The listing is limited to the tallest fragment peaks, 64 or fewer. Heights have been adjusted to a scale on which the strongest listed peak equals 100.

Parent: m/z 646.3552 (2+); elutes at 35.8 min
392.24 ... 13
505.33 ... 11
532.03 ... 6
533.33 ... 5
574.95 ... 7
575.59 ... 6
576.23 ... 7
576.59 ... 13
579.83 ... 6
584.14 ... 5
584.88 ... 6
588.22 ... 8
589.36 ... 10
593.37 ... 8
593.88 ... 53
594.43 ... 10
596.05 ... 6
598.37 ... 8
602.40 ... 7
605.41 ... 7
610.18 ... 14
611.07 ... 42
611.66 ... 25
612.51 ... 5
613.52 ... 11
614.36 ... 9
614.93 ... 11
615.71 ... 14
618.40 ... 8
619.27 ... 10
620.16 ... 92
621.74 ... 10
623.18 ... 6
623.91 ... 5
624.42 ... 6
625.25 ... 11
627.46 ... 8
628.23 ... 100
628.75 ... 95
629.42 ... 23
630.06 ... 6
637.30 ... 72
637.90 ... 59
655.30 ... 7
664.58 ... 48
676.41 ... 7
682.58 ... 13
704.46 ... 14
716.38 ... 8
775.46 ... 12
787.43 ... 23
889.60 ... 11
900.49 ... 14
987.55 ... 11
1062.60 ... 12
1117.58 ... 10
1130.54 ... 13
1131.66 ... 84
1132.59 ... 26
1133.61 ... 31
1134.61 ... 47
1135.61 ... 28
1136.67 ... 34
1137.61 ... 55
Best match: [+304.2071]-SIAQANGGNR (prob. 90%)
Elemental formula: C46[13C]7H91N17[15N]2O18
Share of listed intensity explained: 16%
Protein: Aminopeptidase Y (Arg, Lys, Leu preference) (KY5_6276c, A0A291QII5)
Taxon: Streptomyces formicae
Termini: one end was not made by the enzyme
Explained peaks: b1 (392.24); b2 (505.33); b3 (576.59); y6 (588.22); prec-H2O(2+) (637.30); a4 (676.41); b4 (704.46); y7 (716.38); b5 (775.46); y8 (787.43); b6 (889.60); y9 (900.49); b9 (1117.58)

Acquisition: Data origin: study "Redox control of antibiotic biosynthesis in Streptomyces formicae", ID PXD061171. The biological source of the sample is Streptomyces formicae. The sample: material: whole-cell biomass; medium: SFM agar; time: 5 days growth. Digest: trypsin. Instrument and fragmentation method: Orbitrap Eclipse, CID. Expect fragment mass errors of up to 0.5 m/z.